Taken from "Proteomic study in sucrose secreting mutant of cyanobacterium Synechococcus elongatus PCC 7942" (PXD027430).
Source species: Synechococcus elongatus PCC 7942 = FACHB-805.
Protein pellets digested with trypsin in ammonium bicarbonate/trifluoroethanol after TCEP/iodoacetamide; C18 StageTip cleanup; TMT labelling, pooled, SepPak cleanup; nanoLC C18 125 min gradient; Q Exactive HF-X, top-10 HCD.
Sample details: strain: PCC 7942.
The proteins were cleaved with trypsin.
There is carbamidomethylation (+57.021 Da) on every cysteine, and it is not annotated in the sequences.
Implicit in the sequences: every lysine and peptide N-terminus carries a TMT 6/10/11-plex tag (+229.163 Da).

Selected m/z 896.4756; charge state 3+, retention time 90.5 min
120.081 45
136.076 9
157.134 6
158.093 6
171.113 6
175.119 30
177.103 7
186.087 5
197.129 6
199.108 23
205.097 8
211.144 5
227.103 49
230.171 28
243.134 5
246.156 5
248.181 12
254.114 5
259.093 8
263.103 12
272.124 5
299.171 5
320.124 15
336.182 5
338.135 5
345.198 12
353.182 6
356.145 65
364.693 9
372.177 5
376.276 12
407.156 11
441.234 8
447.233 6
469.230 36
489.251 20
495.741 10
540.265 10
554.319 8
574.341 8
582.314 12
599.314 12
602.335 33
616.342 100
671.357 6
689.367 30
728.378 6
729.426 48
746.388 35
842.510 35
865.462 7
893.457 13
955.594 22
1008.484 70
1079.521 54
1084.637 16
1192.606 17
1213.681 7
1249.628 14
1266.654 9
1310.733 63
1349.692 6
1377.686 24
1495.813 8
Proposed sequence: DGSLSGFDALGQPEELIIPSSVAR
Probability correct: 99%
Mods: only the fixed ones | Molecular formula: C115[13C]4H192N29[15N]O40 | Cleavages seen: 19 of 23 | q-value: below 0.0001 | Protein match: Cell division protein FtsZ (ftsZ, O85785) | Taxon: Synechococcus elongatus | Measured neutral mass: 2686.405 Da | Stretches of unproven order: G2-S3, P19-V22
What each peak is: 120.08 immonium F, 158.09 y1-NH3+, 171.11 internal LG, 175.12 y1+, 177.10 internal GF-CO, 186.09 internal GQ, 199.11 internal PE-CO, 205.10 internal GF, 211.14 internal IP, 227.10 internal PE, 230.17 intact tag, 243.13 internal EL, 246.16 y2+, 254.11 internal PSS-H2O, 259.09 internal EE, 263.10 internal FD, 272.12 internal PSS, 299.17 internal LGQ, 320.12 internal GFD, 338.14 internal PEE-H2O, 345.20 b1+, 356.15 internal PEE, 372.18 internal EEL, 407.16 internal SGFD, 469.23 internal PEEL, 489.25 b3+, 574.34 a4+, 582.31 internal PEELI, 599.31 y6-NH3+, 602.34 b4+, 616.34 y6+, 671.36 b5-H2O+, 689.37 b5+, 728.38 b6-H2O+, 729.43 y7+, 746.39 b6+, 842.51 y8+, 865.46 a7+, 893.46 b7+, 955.59 y9+, 1008.48 b8+, 1079.52 b9+, 1084.64 y10+, 1192.61 b10+, 1213.68 y11+, 1249.63 b11+, 1310.73 y12+, 1349.69 a12+, 1377.69 b12+, 1495.81 y14+